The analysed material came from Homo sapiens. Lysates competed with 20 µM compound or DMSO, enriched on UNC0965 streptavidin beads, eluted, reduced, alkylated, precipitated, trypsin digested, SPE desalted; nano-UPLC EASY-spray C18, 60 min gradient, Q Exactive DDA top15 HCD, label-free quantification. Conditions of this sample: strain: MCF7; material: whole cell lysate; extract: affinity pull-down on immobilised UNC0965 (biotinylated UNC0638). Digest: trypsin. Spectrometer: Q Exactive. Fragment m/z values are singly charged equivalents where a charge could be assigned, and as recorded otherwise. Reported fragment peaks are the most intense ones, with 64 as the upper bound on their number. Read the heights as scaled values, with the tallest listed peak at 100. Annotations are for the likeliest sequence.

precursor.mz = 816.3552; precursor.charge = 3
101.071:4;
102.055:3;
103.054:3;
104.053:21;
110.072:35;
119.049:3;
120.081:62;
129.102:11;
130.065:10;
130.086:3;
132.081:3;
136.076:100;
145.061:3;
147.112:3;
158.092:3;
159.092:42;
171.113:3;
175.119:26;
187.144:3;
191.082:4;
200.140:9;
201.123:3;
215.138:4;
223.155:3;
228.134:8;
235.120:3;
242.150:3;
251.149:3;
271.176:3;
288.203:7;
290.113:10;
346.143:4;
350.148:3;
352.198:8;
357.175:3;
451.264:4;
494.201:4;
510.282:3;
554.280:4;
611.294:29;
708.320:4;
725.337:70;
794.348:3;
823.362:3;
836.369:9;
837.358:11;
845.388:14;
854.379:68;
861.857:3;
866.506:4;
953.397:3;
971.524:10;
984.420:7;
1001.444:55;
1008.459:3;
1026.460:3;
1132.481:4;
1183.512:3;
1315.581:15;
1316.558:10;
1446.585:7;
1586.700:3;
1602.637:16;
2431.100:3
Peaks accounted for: 175.119 y1+, 288.203 y2+, 451.264 y3+, 554.280 y4+, 611.294 y5+, 725.337 y6+, 854.379 y7+, 1001.444 y8+, 1132.481 y9+, 1602.637 y14+, 145.061 b2+, 494.201 b4+, 845.388 b7+, 1315.581 b12+, 1446.585 b13+, 861.857 b15++, 158.092 y1-NH3+, 271.176 y2-NH3+, 708.320 y6-NH3+, 836.369 y7-H2O+, 837.358 y7-NH3+, 984.420 y8-NH3+, 290.113 b3-H2O+, 1183.512 b11-H2O+, 187.144 internal-TL-CO, 215.138 internal-TL, 223.155 internal-LH-CO, 235.120 internal-HP, 251.149 internal-LH, 350.148 internal-YW, 352.198 internal-TLH, 102.055 E immonium, 104.053 M immonium, 110.072 H immonium, 120.081 F immonium, 136.076 Y immonium, 159.092 W immonium
Interpretation: GSYWTLHPDSGNMFENGCYLR - 99%
Formula: C108H151N29O33S2; Calculated monoisotopic mass: 2446.0471 Da; Mass error: -1.3 ppm; Matched intensity: 84%; Backbone bonds with an ion: 12 of 20; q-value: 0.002; Protein's organism: Homo sapiens; Order not shown by the fragments: G1-S2, Y3-W4, T5-H7, P8-N12